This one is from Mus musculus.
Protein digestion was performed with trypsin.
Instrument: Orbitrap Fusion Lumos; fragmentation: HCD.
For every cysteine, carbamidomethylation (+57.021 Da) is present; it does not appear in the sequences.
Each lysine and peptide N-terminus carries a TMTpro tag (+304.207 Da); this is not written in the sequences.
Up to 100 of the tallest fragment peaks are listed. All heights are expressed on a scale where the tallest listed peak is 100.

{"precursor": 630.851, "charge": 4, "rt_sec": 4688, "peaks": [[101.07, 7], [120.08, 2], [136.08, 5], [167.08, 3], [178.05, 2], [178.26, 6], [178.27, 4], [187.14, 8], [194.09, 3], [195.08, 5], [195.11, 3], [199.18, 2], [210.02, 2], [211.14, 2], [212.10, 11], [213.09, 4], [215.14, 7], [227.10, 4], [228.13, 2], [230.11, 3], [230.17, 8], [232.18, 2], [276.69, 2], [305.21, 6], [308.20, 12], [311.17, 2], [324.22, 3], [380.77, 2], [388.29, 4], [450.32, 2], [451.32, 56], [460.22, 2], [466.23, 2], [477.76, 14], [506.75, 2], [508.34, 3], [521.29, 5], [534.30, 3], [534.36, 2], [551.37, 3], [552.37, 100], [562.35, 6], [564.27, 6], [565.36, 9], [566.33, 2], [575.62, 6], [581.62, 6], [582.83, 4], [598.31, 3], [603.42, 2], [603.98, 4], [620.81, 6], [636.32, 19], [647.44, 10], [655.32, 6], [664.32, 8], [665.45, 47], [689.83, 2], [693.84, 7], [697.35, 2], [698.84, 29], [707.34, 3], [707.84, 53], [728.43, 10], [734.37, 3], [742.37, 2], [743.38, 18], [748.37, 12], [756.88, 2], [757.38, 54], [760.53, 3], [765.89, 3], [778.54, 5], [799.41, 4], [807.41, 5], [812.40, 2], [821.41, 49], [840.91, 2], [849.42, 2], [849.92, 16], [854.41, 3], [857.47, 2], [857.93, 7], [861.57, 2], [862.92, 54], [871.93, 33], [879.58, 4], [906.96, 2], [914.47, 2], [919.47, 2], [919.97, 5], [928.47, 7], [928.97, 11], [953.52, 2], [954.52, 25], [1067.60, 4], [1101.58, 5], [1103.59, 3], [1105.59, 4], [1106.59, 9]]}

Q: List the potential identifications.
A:
* TDDYGRDLSSVQTLLTK, 0.99

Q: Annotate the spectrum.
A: 552.37 is y2+ | 451.32 is y1+ | 862.92 is b13-H2O++ | 757.38 is b11++ | 707.84 is b10++ | 821.41 is b12++ | 665.45 is y3+ | 871.93 is b13++ | 698.84 is b10-H2O++ | 636.32 is b3+ | 748.37 is b11-H2O++ | 212.10 is int. QT-H2O | 928.97 is b14++ isotope | 647.44 is y3-H2O+ | 664.32 is b9++ | 187.14 is int. TL-CO | 928.47 is b14++ | 101.07 is immonium Q | 215.14 is int. TL | 655.32 is b9-H2O++ | 620.81 is b8++ | 564.27 is b7++ | 305.21 is tag ion | 778.54 is y4+ | 919.97 is b14-NH3++ | 521.29 is b2+ | 136.08 is immonium Y | 879.58 is y5+ | 230.11 is int. QT | 760.53 is y4-H2O+ | 324.22 is y3-H2O++ | 919.47 is b14-H2O++ | 812.40 is b12-H2O++ | 276.69 is y2++ | 534.36 is y2-H2O+ | 228.13 is int. VQ | 861.57 is y5-H2O+ | 380.77 is y4-H2O++ | 506.75 is b6++

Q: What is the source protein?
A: Spectrin alpha chain, non-erythrocytic 1 (Sptan1, P16546), residues 2001 to 2017.

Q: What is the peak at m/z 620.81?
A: mz=620.81; ion=b8++; description=the first 8 residues (TDDYGRDL), charge 2+